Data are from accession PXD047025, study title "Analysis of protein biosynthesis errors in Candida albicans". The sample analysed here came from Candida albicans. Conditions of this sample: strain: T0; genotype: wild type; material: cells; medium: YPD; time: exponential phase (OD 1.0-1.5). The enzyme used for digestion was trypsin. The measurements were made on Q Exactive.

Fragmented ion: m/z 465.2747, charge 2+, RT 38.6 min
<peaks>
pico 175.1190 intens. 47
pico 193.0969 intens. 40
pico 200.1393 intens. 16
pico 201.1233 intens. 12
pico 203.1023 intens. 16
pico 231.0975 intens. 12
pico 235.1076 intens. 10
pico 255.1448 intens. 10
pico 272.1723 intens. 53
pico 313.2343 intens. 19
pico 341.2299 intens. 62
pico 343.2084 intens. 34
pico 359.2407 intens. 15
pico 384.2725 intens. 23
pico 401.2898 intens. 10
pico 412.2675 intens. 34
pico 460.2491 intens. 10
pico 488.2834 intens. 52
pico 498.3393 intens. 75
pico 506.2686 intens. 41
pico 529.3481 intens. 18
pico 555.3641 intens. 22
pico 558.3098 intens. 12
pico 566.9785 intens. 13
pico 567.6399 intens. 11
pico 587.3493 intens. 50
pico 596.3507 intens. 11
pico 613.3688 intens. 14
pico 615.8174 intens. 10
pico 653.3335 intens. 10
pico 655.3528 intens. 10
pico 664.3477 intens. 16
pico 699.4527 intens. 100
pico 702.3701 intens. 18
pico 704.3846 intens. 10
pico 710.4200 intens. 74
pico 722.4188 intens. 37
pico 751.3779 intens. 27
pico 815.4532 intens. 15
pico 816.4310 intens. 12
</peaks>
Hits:
1) TEGIQLLR (0.99)
PTMs: none
Theoretical neutral mass: 928.5342 Da
Precursor mass error: +0.7 ppm
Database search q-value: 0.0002
Protein match: tRNA(adenine(34)) deaminase (CAALFM_C201510CA, A0A1D8PGE9)
Position in protein: 131-138
Taxon: Candida albicans
Neutral mass: 928.535 Da
What each peak is: 175.1190: y_1+, 203.1023: a_2+, 231.0975: b_2+, 401.2898: y_3+, 529.3481: y_4+, 699.4527: y_6+